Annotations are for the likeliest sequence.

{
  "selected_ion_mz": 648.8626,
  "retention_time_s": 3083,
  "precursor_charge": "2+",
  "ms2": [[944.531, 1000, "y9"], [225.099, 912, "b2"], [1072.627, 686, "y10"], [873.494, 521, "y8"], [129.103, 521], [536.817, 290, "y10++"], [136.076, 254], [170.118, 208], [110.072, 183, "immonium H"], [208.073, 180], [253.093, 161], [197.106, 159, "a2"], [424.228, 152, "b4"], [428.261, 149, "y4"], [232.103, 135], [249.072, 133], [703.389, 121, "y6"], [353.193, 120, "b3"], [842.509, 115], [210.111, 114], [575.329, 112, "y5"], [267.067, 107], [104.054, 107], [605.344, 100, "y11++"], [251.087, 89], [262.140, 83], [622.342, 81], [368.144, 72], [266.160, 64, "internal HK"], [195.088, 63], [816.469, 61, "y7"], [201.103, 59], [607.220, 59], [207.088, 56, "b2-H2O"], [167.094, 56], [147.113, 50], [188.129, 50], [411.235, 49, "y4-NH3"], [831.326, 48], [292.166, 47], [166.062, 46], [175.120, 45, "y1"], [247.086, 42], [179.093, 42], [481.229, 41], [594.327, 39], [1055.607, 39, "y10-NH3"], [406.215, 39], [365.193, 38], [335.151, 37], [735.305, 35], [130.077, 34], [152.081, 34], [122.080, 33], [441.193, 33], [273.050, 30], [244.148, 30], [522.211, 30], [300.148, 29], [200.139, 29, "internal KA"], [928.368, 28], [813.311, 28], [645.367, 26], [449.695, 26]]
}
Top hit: SHKAGLQFPVGR
Certainty: 99%
Modified residues: none; Calculated mass: 1295.7099 Da; Precursor mass error: +0.6 ppm; Explained intensity: 58%; Backbone bonds with an ion: 9 of 11; Measured neutral mass: 1295.711 Da

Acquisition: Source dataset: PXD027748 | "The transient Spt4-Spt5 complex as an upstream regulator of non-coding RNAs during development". Sampled organism(s): Paramecium tetraurelia. The study examines the role of the Spt4-Spt5 elongation complex in germline non-coding transcription during meiosis in Paramecium tetraurelia. Cells expressing 3xFLAG-tagged Spt4mB or Spt5m, and control cells, were harvested at the start of the sexual cycle, and anti-FLAG pull-downs were analysed by mass spectrometry to identify interacting proteins. Sample details: material: whole-cell extract; time: beginning of sexual cycle (meiosis); medium: WGP medium, then starved; extract: anti-FLAG immunoprecipitate. Protease: trypsin. Instrument of acquisition: Q Exactive.